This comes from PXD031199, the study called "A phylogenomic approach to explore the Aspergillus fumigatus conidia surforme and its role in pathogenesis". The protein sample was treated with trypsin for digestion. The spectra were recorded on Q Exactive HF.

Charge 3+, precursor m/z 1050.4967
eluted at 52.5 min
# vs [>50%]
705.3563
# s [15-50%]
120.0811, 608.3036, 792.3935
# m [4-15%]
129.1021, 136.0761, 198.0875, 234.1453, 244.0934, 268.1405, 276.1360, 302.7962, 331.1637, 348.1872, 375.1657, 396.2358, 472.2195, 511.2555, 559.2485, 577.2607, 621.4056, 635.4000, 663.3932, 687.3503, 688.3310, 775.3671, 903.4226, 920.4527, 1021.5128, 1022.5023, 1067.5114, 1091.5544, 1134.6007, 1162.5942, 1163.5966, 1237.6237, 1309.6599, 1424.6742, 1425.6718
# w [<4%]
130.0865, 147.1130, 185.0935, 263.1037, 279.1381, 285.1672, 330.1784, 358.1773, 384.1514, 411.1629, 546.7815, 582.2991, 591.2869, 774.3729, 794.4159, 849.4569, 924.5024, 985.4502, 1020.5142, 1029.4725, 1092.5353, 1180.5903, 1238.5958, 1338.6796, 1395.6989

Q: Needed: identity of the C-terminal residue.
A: Lysine, i.e. K.

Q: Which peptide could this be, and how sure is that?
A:
1. [-17.0265]-QRKPGIEGGNAAFDSGGEGTGLFQSPPYNSK | highly likely, 90%

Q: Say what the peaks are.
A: 120.0811 imm(F); 129.1021 y(1)-H2O; 130.0865 y(1)-NH3; 136.0761 imm(Y); 147.1130 y(1); 185.0935 SP internal; 234.1453 y(2); 244.0934 EGG internal; 263.1037 FD internal; 268.1405 b(2); 276.1360 FQ internal; 330.1784 y(3)-H2O; 331.1637 y(3)-NH3; 348.1872 y(3); 358.1773 PPY internal; 375.1657 PYN internal; 396.2358 b(3); 472.2195 PPYN internal; 511.2555 y(4); 559.2485 PPYNS internal; 582.2991 y(10)-NH3^2+; 591.2869 y(5)-NH3; 608.3036 y(5); 635.4000 a(6); 663.3932 b(6); 687.3503 y(6)-H2O; 688.3310 y(6)-NH3; 705.3563 y(6); 774.3729 y(7)-H2O; 775.3671 y(7)-NH3; 792.3935 y(7); 849.4569 b(8); 903.4226 y(8)-NH3; 920.4527 y(8); 985.4502 b(21)^2+; 1020.5142 b(10); 1067.5114 y(9); 1091.5544 b(11); 1134.6007 a(12); 1162.5942 b(12); 1163.5966 b(12) M+1; 1180.5903 y(10); 1237.6237 y(11); 1309.6599 b(13); 1338.6796 y(12); 1395.6989 y(13); 1424.6742 b(14); 1425.6718 b(14) M+1